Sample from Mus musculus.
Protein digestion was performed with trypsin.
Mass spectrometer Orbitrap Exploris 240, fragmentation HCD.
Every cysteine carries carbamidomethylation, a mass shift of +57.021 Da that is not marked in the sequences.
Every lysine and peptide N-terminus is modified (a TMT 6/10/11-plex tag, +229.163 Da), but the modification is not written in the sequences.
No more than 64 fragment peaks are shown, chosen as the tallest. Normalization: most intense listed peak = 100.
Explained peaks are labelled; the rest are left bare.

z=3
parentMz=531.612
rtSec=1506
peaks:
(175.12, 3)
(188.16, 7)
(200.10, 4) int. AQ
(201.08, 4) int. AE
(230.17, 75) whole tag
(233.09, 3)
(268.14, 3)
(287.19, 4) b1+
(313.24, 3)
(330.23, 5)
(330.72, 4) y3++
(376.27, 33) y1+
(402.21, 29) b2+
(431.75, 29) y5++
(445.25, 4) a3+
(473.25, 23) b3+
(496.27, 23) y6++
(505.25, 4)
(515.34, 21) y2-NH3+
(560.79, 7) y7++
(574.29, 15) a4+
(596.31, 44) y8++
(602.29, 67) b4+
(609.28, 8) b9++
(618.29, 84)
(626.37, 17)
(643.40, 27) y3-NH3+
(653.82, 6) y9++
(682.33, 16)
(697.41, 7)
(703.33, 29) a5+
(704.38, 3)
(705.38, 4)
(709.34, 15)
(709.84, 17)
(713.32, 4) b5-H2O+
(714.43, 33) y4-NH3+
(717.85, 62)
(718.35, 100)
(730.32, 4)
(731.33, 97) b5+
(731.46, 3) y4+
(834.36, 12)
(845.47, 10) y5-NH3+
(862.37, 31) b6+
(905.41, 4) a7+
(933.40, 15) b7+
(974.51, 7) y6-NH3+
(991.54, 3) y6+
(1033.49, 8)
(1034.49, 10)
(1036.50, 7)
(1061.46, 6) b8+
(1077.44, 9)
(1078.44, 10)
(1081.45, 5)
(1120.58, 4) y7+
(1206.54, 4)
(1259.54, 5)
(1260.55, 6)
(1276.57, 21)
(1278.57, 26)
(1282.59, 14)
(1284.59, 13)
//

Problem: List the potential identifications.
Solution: GDAEEMAQRK
Confidence: very high, 99%

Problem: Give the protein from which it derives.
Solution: Band 4.1-like protein 2 (Epb41l2, O70318), residues 126 to 135.

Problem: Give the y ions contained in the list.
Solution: y1, y3, y4, y5, y6, y7, y8 and y9.